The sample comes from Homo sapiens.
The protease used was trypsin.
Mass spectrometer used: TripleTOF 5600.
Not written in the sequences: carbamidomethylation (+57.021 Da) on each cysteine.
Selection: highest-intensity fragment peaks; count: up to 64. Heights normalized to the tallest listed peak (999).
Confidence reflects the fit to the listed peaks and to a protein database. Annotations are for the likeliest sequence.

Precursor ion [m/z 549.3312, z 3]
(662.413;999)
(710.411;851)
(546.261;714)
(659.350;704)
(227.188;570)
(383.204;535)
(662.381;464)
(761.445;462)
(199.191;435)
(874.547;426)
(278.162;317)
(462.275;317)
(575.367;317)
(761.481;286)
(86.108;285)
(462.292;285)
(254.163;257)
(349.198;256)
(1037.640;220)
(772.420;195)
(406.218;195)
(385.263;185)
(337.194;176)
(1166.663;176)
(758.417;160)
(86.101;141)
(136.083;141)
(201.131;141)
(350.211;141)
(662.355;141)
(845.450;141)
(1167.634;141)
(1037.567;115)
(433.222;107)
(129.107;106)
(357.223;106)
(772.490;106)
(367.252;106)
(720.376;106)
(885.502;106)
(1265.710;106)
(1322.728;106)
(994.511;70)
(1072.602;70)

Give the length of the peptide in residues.
Peptide length = 15 residues.

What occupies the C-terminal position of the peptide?
K (lysine).

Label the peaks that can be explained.
462.28 y4
575.37 y5
662.38 y6
710.41 y13^2+
758.42 y14-17^2+
761.45 y7
772.42 b7
874.55 y8
885.50 b8
1166.66 y10
1265.71 y11
1322.73 y12

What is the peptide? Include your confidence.
LIPGVEYLVSIIAMK
Confidence in the match: very strong

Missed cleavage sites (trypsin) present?
No missed sites.

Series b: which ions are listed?
b7 and b8.